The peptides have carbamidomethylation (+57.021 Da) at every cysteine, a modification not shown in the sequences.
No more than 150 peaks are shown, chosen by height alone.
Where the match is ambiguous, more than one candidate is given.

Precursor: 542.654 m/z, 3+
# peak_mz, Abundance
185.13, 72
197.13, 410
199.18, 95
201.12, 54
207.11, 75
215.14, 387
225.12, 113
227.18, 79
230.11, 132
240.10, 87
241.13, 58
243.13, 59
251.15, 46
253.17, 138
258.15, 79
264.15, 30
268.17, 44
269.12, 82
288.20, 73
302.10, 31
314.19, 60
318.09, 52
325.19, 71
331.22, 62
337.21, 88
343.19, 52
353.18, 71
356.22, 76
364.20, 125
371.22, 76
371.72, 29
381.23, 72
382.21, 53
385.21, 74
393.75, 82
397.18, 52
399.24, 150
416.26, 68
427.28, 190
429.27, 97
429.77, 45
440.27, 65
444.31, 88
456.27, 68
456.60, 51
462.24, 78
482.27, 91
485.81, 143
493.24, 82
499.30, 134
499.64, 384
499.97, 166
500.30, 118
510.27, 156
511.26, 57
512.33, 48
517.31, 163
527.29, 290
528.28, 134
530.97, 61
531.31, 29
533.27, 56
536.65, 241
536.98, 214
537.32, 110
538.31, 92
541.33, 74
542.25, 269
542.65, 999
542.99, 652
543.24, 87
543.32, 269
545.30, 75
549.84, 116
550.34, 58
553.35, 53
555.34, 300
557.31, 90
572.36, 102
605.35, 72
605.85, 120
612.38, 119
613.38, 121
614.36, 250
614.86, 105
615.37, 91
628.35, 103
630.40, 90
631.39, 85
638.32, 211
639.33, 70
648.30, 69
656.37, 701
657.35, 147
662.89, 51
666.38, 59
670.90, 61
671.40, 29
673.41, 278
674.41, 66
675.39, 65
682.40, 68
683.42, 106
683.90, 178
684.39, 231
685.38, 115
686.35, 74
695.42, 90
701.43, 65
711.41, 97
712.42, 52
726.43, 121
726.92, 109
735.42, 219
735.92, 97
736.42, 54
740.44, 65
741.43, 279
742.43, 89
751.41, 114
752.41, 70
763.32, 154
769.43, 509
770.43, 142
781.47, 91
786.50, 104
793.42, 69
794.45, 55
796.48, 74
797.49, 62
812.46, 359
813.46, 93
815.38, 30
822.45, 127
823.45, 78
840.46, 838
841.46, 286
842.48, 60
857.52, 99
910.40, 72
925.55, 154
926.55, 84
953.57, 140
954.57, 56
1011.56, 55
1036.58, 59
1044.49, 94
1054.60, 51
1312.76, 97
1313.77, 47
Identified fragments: y2 +RR at 331.22; y3 +L at 444.31; y4 +Q at 572.36; y5 +T at 673.41; y5(2+) at 337.21; y6 +I at 786.50; y6(2+) at 393.75; y7 +A at 857.52; y7(2+) at 429.27; y8(2+) +L at 485.81; y9(2+) +Q at 549.84; y10(2+) +E at 614.36; y12(3+) +LR at 499.64; b2 +EL at 243.13; b3 +R at 399.24; b4 +E at 528.28; b6(2+) +QL at 385.21; b7 +A at 840.46; b9 +IT at 1054.60; b12(2+) +QLR at 726.43; y2-NH3 at 314.19; y3-NH3 at 427.28; y4-NH3 at 555.34; y10-H2O(2+) at 605.35; y10-NH3(2+) at 605.85; y11-NH3(2+) at 683.90; y12-NH3(2+) at 740.44; b2-H2O at 225.12; b3-H2O at 381.23; b3-NH3 at 382.21; b4-H2O at 510.27; b5-H2O at 638.32; b6-H2O at 751.41; b7-H2O at 822.45; b9-H2O at 1036.58; a2 at 215.14; a7 at 812.46; precursor-H2O(3+) at 536.65; precursor(3+) at 542.65; int(LA) at 185.13; int(TQ) at 230.11; int(TQLR) at 499.30; int(LREQ) at 527.29; y7(2+) M+1 at 429.77; y12(3+) M+1 at 499.97; precursor-H2O(3+) M+1 at 536.98; precursor-H2O(3+) M+2 at 537.32; precursor(3+) M+1 at 542.99; precursor(3+) M+2 at 543.32; y9(2+) M+1 at 550.34; y10(2+) M+1 at 614.86; y10(2+) M+2 at 615.37; y5 M+1 at 674.41; b6-H2O M+1 at 752.41; a7 M+1 at 813.46; b7-H2O M+1 at 823.45; b7 M+1 at 841.46
Candidates, best first: {"ELREQLAITQLRR": "99%"}
Modifications: none | Theoretical neutral mass: 1624.9373 Da | Organism: Leishmania mexicana

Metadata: Organism of origin: Leishmania mexicana MHOM/GT/2001/U1103. Conditions of this sample: strain: MHOM/GT/2001/U1103 Cas9 T7; material: flagellar skeletons (axonemes) of promastigotes; genotype: parental (Cas9 T7); extract: detergent- and salt-insoluble flagellar skeleton fraction. Cleavage enzyme: trypsin. Instrument = Q Exactive; fragmentation = HCD.